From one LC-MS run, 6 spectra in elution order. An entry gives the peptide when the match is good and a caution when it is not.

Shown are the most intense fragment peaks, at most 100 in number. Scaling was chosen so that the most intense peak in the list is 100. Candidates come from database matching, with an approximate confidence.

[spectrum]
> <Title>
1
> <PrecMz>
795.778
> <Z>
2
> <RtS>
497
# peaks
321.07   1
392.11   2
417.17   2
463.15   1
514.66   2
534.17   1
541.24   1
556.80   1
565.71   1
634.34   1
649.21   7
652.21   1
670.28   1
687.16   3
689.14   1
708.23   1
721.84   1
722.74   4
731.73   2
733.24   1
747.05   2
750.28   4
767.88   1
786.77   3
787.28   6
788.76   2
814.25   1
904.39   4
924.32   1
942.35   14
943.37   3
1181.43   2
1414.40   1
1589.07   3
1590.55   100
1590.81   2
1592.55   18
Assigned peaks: y4+ at 541.24, y5+ at 708.23, y7+ at 942.35, b2+ at 321.07, b3+ at 392.11, b4+ at 463.15, b5+ at 534.17, b6+ at 649.21, b12++ at 722.74, y10-H2O+ at 1181.43, parent-H2O++ at 786.77, parent-NH3++ at 787.28, parent+ at 1590.55
Plausible peptides: {"C[Carbamidomethyl]C[Carbamidomethyl]AAADPHEC[Carbamidomethyl]YAK, carrying a potassium ion in place of a proton (+37.956 Da) at an undetermined site": "highly likely, 90%"}

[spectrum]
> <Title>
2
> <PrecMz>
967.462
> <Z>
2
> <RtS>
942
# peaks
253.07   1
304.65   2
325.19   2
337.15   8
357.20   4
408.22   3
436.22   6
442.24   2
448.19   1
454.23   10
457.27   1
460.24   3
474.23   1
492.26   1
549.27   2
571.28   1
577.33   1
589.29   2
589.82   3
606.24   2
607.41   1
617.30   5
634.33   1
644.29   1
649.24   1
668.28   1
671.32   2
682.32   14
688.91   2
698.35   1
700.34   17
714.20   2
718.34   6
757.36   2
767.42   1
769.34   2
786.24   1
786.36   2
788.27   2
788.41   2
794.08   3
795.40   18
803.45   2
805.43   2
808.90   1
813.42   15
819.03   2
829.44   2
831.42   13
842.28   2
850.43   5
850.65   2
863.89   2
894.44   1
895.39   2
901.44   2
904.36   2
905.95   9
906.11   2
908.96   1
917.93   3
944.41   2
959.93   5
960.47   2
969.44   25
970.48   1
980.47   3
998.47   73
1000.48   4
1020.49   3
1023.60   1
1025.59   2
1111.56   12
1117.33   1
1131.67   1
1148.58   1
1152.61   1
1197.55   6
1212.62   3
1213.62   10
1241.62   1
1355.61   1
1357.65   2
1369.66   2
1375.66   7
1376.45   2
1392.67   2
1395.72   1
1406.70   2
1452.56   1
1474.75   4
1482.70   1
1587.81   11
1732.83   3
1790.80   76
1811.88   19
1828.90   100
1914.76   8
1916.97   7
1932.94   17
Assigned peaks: y3+ at 436.22, b4+ at 454.23, b5+ at 617.30, b6+ at 718.34, b7+ at 831.42, b12+ at 1369.66, y15-NH3++ at 894.44, b3-H2O+ at 337.15, b6-H2O+ at 700.34, b7-H2O+ at 813.42, a5+ at 589.29
Plausible peptides: {"EPQVYTLPPSQEEM[Carbamidomethyl]TK": "less likely, 15%", "EPQVYTLPPSQEE[Carbamidomethyl]MTK": "less likely, 15%", "anything else": "more likely than not, 70%"}
The peaks do not settle the modification site.

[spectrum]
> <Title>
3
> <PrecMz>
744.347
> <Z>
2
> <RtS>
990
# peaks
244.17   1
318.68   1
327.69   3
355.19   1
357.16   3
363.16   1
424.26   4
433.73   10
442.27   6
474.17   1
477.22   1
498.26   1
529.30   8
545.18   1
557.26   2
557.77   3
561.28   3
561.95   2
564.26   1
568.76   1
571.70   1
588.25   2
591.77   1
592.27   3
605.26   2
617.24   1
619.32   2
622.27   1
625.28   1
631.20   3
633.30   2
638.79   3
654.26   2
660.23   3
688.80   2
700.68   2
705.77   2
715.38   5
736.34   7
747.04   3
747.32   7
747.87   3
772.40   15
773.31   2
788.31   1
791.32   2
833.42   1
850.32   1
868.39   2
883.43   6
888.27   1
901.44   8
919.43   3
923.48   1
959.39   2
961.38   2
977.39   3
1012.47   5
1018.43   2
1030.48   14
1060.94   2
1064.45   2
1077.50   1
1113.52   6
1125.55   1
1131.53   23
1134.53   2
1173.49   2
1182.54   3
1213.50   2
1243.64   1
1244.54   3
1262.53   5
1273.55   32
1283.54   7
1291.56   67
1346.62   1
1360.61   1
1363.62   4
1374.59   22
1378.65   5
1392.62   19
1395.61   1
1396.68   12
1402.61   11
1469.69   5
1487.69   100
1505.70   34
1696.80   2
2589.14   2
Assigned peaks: y2+ at 244.17, y4+ at 442.27, y5+ at 529.30, y6+ at 715.38, y7+ at 772.40, y8+ at 901.44, y9+ at 1030.48, y10+ at 1131.53, y11+ at 1291.56, b3+ at 357.16, b7+ at 773.31, b8+ at 959.39, b11+ at 1244.54, y4-H2O+ at 424.26, y8-H2O+ at 883.43, y9-H2O+ at 1012.47, y10-H2O+ at 1113.52, y10-H2O++ at 557.26, y11-H2O+ at 1273.55, parent+ at 1487.69, T[Dehydrated]C[Carbamidomethyl]TE internal at 474.17
Plausible peptides: {"IT[Dehydrated]C[Carbamidomethyl]TEEGWSPTPK": "more likely than not, 80%", "ITC[Carbamidomethyl]T[Dehydrated]EEGWSPTPK": "less likely, 5%", "anything else": "less likely, 15%"}
The peaks do not settle the modification site.

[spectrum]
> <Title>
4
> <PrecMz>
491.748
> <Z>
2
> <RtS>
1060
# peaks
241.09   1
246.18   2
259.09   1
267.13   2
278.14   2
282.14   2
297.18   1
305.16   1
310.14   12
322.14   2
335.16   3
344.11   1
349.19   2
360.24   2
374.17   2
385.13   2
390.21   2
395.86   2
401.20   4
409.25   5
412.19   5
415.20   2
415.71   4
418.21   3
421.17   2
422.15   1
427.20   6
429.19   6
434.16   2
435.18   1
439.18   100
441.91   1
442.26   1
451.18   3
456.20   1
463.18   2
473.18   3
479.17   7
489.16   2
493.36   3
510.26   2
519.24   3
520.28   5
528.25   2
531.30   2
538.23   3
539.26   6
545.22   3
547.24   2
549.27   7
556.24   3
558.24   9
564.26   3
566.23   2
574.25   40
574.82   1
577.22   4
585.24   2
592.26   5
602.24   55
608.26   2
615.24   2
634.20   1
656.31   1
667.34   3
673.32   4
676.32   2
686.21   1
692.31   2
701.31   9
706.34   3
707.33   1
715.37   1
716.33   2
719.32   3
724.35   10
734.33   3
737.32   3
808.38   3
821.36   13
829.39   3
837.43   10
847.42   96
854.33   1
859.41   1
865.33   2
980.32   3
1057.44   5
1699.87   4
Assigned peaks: none
Plausible peptides: unknown

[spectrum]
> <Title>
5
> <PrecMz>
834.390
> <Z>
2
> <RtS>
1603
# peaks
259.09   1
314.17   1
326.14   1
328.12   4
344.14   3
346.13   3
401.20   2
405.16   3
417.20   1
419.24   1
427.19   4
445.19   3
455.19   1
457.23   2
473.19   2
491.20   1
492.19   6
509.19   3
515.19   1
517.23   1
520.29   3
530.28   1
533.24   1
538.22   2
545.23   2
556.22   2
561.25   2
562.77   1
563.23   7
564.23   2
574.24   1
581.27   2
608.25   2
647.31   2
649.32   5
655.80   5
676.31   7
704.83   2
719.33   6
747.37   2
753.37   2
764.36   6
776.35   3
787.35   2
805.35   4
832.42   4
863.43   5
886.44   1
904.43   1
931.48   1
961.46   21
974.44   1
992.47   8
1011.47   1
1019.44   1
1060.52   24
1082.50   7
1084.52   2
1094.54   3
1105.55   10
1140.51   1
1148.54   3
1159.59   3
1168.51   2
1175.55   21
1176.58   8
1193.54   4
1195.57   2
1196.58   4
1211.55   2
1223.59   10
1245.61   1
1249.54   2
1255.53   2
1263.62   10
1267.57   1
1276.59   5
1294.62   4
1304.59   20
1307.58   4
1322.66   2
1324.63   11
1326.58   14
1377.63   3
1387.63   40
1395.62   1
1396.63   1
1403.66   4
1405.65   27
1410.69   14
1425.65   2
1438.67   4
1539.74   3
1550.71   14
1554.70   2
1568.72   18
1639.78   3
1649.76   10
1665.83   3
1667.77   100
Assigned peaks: none
Plausible peptides: no confident match

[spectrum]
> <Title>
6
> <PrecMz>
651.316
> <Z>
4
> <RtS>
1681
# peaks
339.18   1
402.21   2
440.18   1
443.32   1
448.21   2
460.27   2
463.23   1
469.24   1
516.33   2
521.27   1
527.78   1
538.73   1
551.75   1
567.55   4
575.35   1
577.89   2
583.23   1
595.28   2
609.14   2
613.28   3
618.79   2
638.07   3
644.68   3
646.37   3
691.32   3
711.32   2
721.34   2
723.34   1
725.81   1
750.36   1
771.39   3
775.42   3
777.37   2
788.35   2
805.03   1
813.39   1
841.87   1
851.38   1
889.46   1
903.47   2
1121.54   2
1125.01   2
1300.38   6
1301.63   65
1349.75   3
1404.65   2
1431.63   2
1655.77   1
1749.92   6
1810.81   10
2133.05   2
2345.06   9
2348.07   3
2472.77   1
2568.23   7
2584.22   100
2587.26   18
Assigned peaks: y6+ at 646.37, y7+ at 775.42, y8+ at 903.47, y12+ at 1349.75, y20++ at 1125.01, y20+++ at 750.36, b4+ at 469.24, b10-NH3++ at 583.23, b13-H2O+ at 1431.63, b15-NH3++ at 841.87, b16-NH3+ at 1810.81, parent++ at 1301.63
Plausible peptides: {"QKPDGVFQEDAPVIHQEMIGGLR with a calcium ion in place of two protons (+37.947 Da) (unlocalised)": "about even, 40%", "anything else": "about even, 60%"}

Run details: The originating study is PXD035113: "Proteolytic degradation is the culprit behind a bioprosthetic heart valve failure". Sample origin: Homo sapiens. The enzyme used for digestion was trypsin. Which instrument? maXis.